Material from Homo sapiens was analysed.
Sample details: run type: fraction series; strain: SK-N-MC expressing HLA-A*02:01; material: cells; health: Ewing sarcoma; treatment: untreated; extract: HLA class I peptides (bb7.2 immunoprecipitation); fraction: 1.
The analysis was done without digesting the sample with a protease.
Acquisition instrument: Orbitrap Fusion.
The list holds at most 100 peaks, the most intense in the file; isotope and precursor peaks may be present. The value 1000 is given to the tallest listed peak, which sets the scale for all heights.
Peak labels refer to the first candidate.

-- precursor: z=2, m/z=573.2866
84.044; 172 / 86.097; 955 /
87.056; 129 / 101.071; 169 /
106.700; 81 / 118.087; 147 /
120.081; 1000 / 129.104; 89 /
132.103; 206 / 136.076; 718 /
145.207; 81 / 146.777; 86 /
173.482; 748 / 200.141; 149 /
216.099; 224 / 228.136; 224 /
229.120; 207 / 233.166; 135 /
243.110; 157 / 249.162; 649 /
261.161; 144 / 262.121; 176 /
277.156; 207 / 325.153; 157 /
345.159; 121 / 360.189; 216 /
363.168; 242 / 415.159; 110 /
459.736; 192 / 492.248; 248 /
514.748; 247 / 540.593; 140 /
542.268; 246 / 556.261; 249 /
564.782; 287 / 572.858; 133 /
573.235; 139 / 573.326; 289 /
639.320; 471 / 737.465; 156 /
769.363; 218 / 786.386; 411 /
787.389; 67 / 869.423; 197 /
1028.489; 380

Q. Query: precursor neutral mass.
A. From (m/z − 1.00728) × 2 we get 1144.559 Da.

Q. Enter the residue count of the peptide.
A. The peptide has 9 residues.

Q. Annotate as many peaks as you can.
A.
118.087 y1 +V
360.189 y3 +NQ
869.423 y7
277.156 b2 +YI
492.248 b4 +TN
639.320 b5 +F
786.386 b6 +F
1028.489 b8 +NQ
228.136 y2-H2O
229.120 y2-NH3
769.363 b6-NH3
249.162 a2
216.099 internal-TN
243.110 internal-NQ
262.121 internal-NF
345.159 internal-TNF-H2O
363.168 internal-TNF
84.044 imm Q-NH3
86.097 imm L/I
87.056 imm N
101.071 imm Q
120.081 imm F
136.076 imm Y
787.389 b6 M+1

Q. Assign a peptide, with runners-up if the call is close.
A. YITNFFNQV
Posterior probability: 99%

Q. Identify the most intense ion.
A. You are looking at imm F at m/z 120.081, which corresponds to the immonium ion of phenylalanine.